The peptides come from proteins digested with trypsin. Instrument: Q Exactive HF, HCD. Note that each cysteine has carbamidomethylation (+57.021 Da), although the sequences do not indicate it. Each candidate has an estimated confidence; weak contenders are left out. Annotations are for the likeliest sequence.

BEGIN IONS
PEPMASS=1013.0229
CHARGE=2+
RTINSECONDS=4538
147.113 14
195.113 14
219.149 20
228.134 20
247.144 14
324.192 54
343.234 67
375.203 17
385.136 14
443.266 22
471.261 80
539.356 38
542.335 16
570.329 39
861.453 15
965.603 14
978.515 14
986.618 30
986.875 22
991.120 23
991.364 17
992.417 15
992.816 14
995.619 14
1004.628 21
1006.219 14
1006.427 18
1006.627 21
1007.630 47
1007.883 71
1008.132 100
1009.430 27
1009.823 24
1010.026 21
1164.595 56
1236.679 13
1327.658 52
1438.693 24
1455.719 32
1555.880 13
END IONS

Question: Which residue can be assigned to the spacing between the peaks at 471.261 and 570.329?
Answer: Peak-to-peak difference 99.068; matches valine (V), residue mass 99.068.

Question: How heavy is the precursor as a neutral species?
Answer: A neutral mass of 2024.031 Da follows from (m/z − 1.00728) × 2.

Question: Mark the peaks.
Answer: y1+ +K = 147.113, y3+ +PV = 343.234, y5+ +PV = 539.356, y10+ = 1164.595, y11+ +Y = 1327.658, y12+ +Q = 1455.719, b3+ +[Gln->pyro-Glu]-QLV = 324.192, b4+ +F = 471.261, b5+ +V = 570.329, b7+ +QY = 861.453, y12-NH3+ = 1438.693, a4+ = 443.266, a5+ = 542.335, internal-VF-CO = 219.149, internal-VQ = 228.134, internal-VF = 247.144, internal-FVQ = 375.203

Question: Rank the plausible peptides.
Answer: [Gln->pyro-Glu]-QLVFVQYGEFYEPVPVK
Probability: 0.99

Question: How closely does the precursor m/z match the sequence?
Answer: The calculated m/z is 1013.0220, so the error is +0.9 ppm.

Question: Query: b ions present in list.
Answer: b3, b4, b5 and b7.

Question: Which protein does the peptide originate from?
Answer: Slr0793 protein (slr0793, Q55934), residues 84 to 100.